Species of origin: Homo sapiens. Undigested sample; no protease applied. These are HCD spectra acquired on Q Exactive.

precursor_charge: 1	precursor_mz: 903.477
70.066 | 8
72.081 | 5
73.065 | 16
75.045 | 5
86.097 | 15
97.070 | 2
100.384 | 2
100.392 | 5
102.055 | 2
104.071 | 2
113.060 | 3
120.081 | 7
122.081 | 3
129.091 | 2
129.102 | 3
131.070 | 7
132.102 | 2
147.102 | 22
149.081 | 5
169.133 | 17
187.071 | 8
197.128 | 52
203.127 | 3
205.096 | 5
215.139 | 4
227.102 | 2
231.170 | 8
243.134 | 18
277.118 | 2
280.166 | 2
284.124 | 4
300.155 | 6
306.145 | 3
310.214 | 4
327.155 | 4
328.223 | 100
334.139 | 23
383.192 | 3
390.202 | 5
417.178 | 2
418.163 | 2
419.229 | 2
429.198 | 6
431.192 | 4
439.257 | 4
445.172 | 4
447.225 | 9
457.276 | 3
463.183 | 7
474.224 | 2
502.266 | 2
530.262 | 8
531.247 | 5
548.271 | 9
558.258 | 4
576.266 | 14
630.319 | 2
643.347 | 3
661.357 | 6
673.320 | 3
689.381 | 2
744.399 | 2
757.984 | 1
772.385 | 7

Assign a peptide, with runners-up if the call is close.
LEFGEPVL
Estimated probability: 0.90

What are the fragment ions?
- 132.102: y1
- 231.170: y2
- 328.223: y3
- 661.357: y6
- 243.134: b2
- 390.202: b3
- 447.225: b4
- 576.266: b5
- 673.320: b6
- 772.385: b7
- 310.214: y3-H2O
- 439.257: y4-H2O
- 643.347: y6-H2O
- 558.258: b5-H2O
- 215.139: a2
- 419.229: a4
- 548.271: a5
- 169.133: int. PV-CO
- 187.071: int. GE
- 197.128: int. PV
- 205.096: int. FG
- 227.102: int. EP
- 277.118: int. EF
- 284.124: int. GEP
- 334.139: int. EFG
- 383.192: int. GEPV
- 431.192: int. FGEP
- 463.183: int. EFGE
- 70.066: imm P
- 72.081: imm V
- 86.097: imm L/I
- 102.055: imm E
- 120.081: imm F

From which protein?
Midasin (MDN1, Q9NU22), residues 1380 to 1387.

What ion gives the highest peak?
The signal at m/z 328.223 is annotated y3: the last 3 residues (PVL), charge 1+.

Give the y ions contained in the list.
y1, y2, y3 and y6.

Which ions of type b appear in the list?
b2, b3, b4, b5, b6 and b7.